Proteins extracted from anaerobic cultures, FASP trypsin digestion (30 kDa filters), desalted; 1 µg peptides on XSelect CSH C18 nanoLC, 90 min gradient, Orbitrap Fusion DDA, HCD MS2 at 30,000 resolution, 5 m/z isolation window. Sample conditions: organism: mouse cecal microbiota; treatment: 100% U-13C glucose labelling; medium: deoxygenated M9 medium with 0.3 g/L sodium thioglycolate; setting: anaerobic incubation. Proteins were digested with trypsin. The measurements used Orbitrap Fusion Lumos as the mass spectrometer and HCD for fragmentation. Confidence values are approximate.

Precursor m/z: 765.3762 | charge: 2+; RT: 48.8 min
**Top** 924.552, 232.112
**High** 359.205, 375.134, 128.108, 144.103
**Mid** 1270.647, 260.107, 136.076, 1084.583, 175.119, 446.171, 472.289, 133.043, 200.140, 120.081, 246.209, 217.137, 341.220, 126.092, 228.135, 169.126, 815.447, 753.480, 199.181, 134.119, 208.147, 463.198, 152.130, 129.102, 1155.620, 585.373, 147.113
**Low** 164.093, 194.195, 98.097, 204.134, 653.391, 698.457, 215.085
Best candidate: C[Carbamidomethyl]VDAC[Carbamidomethyl]PELLIPSR
Match probability: 0.99
Monoisotopic mass: 1528.7378 Da
Share of listed intensity explained: 58%
Backbone bonds with an ion: 9 of 12
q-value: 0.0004
Precursor neutral mass: 1528.738 Da
Residues the ladder does not order: C1-V2, P6-E7, P11-S12
Peak annotations: 924.552 is y8+ | 232.112 is a2+ | 359.205 is y3+ | 375.134 is b3+ | 1270.647 is y11+ | 260.107 is b2+ | 1084.583 is y9+ | 175.119 is y1+ | 446.171 is b4+ | 472.289 is y4+ | 133.043 is a1+ | 341.220 is y6-NH3++ | 1155.620 is y10+ | 585.373 is y5+ | 698.457 is y6+